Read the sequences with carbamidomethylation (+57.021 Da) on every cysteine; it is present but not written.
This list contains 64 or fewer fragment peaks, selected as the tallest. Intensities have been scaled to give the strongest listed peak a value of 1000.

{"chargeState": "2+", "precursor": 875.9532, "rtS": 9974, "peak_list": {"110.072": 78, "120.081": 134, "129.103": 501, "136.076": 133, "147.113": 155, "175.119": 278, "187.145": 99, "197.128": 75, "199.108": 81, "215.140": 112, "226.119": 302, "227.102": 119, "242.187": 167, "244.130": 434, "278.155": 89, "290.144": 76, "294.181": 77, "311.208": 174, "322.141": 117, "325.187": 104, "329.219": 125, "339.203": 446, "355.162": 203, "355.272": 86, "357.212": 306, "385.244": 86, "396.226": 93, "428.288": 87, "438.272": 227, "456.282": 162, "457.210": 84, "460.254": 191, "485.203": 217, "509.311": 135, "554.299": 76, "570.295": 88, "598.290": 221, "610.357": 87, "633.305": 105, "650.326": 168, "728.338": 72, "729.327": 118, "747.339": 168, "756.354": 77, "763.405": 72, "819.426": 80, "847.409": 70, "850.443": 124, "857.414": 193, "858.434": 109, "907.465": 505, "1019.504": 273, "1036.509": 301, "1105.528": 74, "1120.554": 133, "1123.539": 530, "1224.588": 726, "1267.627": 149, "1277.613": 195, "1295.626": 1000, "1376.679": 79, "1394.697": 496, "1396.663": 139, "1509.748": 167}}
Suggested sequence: AATIVATSEGSLW(kyn)GLDR
ID confidence: very likely, 90%
Other possibilities: none
Calculated mass: 1749.8897 Da
Precursor mass error: +1.2 ppm
Cleavages seen: 13 of 16
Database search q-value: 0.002
Protein: cAMP-dependent protein kinase type II-alpha regulatory subunit (PRKAR2A, P13861)
Measured neutral mass: 1749.892 Da
Fragment ions: 175.119 -> y1, 187.145 -> internal TI-CO, 197.128 -> internal TI-H2O, 215.140 -> internal TI, 226.119 -> b3-H2O, 244.130 -> b3, 290.144 -> y2, 329.219 -> a4, 339.203 -> b4-H2O, 357.212 -> b4, 385.244 -> internal ATIV, 428.288 -> a5, 438.272 -> b5-H2O, 456.282 -> b5, 460.254 -> y4, 509.311 -> b6-H2O, 610.357 -> b7-H2O, 633.305 -> y5-NH3, 650.326 -> y5, 763.405 -> y6, 850.443 -> y7, 907.465 -> y8, 1036.509 -> y9, 1105.528 -> y10-H2O, 1123.539 -> y10, 1224.588 -> y11, 1277.613 -> y12-H2O, 1295.626 -> y12, 1376.679 -> y13-H2O, 1394.697 -> y13

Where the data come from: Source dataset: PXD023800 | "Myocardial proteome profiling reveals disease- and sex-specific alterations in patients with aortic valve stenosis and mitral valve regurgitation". The biological material was derived from Homo sapiens. Sample details: run type: pooled QC; method: Q Exactive HF-X, label-free data-dependent acquisition, unfractionated. The peptides result from digestion with trypsin. Fragmentation: HCD.